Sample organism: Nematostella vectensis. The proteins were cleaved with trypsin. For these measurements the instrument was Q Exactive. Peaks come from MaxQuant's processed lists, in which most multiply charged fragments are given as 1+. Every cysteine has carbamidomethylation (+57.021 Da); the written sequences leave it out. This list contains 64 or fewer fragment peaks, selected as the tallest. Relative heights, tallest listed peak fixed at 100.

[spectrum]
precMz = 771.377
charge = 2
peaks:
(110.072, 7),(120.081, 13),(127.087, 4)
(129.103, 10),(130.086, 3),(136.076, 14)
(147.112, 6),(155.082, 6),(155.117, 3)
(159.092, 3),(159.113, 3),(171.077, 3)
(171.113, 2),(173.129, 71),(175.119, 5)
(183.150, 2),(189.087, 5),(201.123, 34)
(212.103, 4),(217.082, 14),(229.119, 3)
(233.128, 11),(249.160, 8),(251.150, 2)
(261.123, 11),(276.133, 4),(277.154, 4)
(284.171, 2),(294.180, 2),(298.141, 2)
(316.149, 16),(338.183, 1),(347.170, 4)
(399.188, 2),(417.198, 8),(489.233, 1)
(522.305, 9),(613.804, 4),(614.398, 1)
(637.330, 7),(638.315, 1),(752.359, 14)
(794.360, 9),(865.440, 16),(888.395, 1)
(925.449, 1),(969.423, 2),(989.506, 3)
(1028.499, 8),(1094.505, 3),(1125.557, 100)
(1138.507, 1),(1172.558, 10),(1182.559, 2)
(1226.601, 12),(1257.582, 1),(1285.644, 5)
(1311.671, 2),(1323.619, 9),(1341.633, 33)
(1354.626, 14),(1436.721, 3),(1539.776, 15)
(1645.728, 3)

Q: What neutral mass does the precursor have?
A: Take the m/z, subtract 1.00728, multiply what remains by 2, and you get 1540.739 Da.

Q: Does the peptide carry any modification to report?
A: No, nothing to report.

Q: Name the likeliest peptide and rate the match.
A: TVDTPYLDDLAYR 0.99

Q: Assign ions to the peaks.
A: 136.076 is immonium Y, 173.129 is a2, 175.119 is y1, 189.087 is DT-CO internal, 201.123 is b2, 217.082 is DT internal, 229.119 is LD internal, 233.128 is PY-CO internal, 249.160 is YL-CO internal, 261.123 is PY internal, 277.154 is YL internal, 298.141 is b3-H2O, 316.149 is b3, 338.183 is y2, 399.188 is b4-H2O, 417.198 is b4, 489.233 is PYLD internal, 522.305 is y4, 613.804 is y10++, 637.330 is y5, 752.359 is y6, 865.440 is y7, 1028.499 is y8, 1125.557 is y9, 1226.601 is y10, 1323.619 is y11-H2O, 1341.633 is y11

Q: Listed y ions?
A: y1, y2, y4, y5, y6, y7, y8, y9, y10 and y11.

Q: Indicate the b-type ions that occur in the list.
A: b2, b3 and b4.